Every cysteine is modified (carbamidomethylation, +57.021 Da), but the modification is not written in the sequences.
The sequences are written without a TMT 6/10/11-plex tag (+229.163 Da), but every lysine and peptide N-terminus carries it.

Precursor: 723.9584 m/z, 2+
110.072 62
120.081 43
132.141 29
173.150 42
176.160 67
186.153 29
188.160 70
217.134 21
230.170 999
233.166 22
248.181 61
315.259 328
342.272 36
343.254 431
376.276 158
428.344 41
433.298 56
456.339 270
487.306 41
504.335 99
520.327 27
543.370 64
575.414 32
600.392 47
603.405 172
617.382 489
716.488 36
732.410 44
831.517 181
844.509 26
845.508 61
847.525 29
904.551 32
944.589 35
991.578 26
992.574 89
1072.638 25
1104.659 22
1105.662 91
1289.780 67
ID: ILSGPFVQK
Chance of being right: 0.99
Also possible: none close
PTMs: only the fixed ones | Elemental formula: C63[13C]8H117N13[15N]2O16 | Precursor mass error: +0.7 ppm | Bonds covered: 7 of 8 | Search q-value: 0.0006 | Species: Homo sapiens | Stretches of unproven order: P5-F6
Explained peaks: 120.081 -> Imm-F, 230.170 -> whole tag, 315.259 -> a1, 343.254 -> b1, 376.276 -> y1, 428.344 -> a2, 456.339 -> b2, 487.306 -> y2-NH3, 504.335 -> y2, 543.370 -> b3, 600.392 -> b4, 603.405 -> y3, 844.509 -> b6, 847.525 -> y5, 904.551 -> y6, 991.578 -> y7, 1104.659 -> y8

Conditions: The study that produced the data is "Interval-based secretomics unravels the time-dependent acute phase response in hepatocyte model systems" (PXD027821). Sample source (organism): Homo sapiens. The sample: material: secretome (cell culture supernatant). Protein digestion was performed with trypsin. Data acquired on Q Exactive.